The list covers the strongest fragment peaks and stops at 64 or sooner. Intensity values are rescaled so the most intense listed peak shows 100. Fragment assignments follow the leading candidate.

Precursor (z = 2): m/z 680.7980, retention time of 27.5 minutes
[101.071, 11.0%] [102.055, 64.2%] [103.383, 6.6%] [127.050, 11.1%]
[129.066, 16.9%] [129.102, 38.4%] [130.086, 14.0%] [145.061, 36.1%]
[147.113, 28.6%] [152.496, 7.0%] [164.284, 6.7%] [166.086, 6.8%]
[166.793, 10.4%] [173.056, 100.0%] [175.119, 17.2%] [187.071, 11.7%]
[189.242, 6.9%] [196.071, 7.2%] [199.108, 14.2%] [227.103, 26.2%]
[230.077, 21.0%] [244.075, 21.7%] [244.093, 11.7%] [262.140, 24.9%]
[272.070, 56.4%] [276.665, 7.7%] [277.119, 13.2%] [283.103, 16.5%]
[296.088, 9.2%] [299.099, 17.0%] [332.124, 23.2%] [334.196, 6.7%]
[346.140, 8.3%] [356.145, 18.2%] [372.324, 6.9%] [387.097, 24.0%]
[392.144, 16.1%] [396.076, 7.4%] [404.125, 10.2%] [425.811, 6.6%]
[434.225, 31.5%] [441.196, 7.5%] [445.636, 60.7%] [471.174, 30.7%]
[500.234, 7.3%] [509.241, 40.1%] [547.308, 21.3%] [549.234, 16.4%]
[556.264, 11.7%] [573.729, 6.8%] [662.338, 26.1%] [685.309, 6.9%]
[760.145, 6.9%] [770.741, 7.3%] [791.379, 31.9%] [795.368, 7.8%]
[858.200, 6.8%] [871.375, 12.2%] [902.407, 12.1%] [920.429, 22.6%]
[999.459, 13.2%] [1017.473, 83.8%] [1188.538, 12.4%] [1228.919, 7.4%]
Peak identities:
- y1, 147.113
- y2, 262.140
- y4, 434.225
- y5, 547.308
- y6, 662.338
- y7, 791.379
- y8, 920.429
- y9, 1017.473
- y9 2+, 509.241
- y11, 1188.538
- b1, 173.056
- b2, 230.077
- y1-H2O, 129.102
- y1-NH3, 130.086
- y8-H2O, 902.407
- y9-H2O, 999.459
- y9-H2O 2+, 500.234
- a1, 145.061
- internal AD, 187.071
- internal PE-CO, 199.108
- internal PE, 227.103
- internal PEE, 356.145
- internal PEED, 471.174
- imm E, 102.055
Top hit: (carb)-EGNPEEDLTADK
ID confidence: 0.99
Other possibilities: none
Mods: carbamylation on the N-terminus
Chemical formula: C54H85N15O26
Calculated monoisotopic mass: 1359.5790 Da
Share of listed intensity explained: 58%
From protein: Macrophage-capping protein (CAPG, P40121)
Protein positions: 232-243
Observed mass: 1359.581 Da
Residues whose order the peaks leave open: T9-A10

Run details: The sample was prepared from Homo sapiens. Recorded for this sample: clinical group: histologically normal; time: adult; material: adrenal gland; extract: basic reversed-phase peptide fractionation; method: basic reversed-phase fractionation, LTQ Orbitrap Velos; fraction: 20. The proteins had been digested by trypsin. The method of fragmentation was HCD.